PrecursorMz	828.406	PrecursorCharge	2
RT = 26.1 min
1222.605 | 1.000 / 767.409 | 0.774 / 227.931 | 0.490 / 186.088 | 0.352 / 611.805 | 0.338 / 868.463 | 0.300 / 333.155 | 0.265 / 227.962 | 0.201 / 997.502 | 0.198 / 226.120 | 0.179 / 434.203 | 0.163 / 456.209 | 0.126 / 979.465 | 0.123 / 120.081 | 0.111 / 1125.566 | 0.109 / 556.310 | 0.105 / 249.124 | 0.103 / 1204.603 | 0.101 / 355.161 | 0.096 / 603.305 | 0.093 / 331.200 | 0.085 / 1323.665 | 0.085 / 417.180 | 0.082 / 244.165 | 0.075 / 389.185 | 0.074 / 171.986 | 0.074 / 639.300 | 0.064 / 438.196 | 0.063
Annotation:
y2 +PK	244.165
y3 +S	331.200
y5 +PQ	556.310
y8 +PGG	767.409
y9 +T	868.463
y10 +E	997.502
y11 +Q	1125.566
y12 +P	1222.605
y12(2+)	611.805
y13 +T	1323.665
b2 +AN	186.088
b3 +F	333.155
b4 +T	434.203
y12-H2O	1204.603
y12-NH3(2+)	603.305
b4-NH3	417.180
PQ internal	226.120
FT internal	249.124
PQE internal	355.161
TPQE internal	456.209
imm F	120.081
Possible identities:
1) ANFTPQETPGGPQSPK (0.99)
Modifications: none
Elemental formula: C72H110N20O25
Theoretical neutral mass: 1654.7951 Da
Intensity explained: 81%
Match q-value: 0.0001
Measured neutral mass: 1654.797 Da

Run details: Species listed for the study: Mus musculus and Heterocephalus glaber. The sample: extract: in-gel tryptic digest. Cleavage enzyme: trypsin. The measurements used Orbitrap Exploris 480 as the mass spectrometer and HCD for fragmentation.